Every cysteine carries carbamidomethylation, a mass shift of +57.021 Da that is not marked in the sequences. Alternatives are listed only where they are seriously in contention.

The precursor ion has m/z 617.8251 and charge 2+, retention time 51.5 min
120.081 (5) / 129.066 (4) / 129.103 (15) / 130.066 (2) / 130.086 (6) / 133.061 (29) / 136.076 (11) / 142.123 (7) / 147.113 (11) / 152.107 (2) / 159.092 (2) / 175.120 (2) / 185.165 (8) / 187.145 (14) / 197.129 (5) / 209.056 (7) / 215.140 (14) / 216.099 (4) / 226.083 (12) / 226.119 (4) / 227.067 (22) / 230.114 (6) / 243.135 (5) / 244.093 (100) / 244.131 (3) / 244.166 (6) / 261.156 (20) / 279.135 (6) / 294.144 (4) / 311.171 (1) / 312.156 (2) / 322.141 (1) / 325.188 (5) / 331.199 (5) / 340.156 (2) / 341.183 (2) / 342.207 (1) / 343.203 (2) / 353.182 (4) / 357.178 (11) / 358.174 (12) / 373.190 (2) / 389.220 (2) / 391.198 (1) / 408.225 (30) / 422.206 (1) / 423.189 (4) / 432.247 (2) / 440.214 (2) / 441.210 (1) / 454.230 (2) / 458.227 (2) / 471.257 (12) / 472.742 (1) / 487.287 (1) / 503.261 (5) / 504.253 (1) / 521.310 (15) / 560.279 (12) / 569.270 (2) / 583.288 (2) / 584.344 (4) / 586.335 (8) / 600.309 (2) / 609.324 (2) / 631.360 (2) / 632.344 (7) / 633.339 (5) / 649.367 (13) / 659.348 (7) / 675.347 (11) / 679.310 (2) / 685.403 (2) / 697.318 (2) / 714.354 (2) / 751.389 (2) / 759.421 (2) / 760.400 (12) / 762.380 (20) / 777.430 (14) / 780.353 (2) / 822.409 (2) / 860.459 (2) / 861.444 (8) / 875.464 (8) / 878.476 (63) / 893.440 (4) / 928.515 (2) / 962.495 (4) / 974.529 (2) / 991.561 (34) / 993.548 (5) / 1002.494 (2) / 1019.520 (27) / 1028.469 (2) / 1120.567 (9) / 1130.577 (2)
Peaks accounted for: 147.113 y1 +K, 261.156 y2 +N, 408.225 y3 +F, 521.310 y4 +I, 649.367 y5 +Q, 325.188 y5²⁺, 777.430 y6 +Q, 389.220 y6²⁺, 878.476 y7 +T, 991.561 y8 +I, 244.093 b2 +DQ, 357.178 b3 +I, 458.227 b4 +T, 129.103 y1-H2O, 130.086 y1-NH3, 244.131 y2-NH3, 391.198 y3-NH3, 632.344 y5-NH3, 760.400 y6-NH3, 860.459 y7-H2O, 861.444 y7-NH3, 974.529 y8-NH3, 226.083 b2-H2O, 227.067 b2-NH3, 440.214 b4-H2O, 697.318 b6-NH3, 216.099 a2, 187.145 int. IT-CO, 197.129 int. IT-H2O, 215.140 int. IT, 230.114 int. TQ, 358.174 int. TQQ, 471.257 int. QITQ, 503.261 int. QIFN, 120.081 imm. F
Candidate peptides:
* DQITQQIFNK 99%
Mods: none | Chemical formula: C54H87N15O18 | Precursor mass error: +0.2 ppm | Bond coverage: 8 of 9 | Observed mass: 1233.636 Da

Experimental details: The protease here was trypsin. Tandem mass spectra were obtained on Q Exactive by means of HCD fragmentation.